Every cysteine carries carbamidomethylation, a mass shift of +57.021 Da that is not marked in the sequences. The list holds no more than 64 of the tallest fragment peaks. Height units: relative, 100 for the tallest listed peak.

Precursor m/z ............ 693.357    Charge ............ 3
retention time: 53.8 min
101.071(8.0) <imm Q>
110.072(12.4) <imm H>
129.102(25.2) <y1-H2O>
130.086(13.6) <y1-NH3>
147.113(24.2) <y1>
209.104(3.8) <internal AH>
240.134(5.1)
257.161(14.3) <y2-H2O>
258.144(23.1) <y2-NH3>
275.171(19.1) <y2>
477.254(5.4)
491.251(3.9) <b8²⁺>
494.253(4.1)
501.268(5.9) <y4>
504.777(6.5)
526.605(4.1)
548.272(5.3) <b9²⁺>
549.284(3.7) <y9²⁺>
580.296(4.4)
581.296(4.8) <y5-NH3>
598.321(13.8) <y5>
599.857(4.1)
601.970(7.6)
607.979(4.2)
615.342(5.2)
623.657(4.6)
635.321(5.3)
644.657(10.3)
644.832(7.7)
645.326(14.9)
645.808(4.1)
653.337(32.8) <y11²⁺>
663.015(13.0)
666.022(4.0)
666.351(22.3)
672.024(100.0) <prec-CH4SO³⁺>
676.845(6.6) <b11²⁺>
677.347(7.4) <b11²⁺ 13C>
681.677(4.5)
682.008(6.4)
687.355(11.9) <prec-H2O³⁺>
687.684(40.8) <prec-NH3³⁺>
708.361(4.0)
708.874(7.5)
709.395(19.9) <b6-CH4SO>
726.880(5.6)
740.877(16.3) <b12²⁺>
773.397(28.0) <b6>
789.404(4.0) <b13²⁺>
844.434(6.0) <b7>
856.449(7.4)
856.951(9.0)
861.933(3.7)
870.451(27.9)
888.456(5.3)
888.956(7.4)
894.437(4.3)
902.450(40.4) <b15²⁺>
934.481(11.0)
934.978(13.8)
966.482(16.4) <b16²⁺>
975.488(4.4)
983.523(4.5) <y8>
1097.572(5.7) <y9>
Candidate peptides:
1) M(ox)LQRIDAHNTRQPPEQK (confidence 99%)
Mods: oxidation on M1
Elemental formula: C86H144N30O28S
Monoisotopic mass: 2077.0487 Da
Explained intensity: 67%
Source protein: Ketohexokinase (KHK, P50053)

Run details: Sample: Homo sapiens. Sample conditions: method: Q Exactive, LC-MS/MS. For digestion, trypsin was used. Spectra were acquired by HCD fragmentation.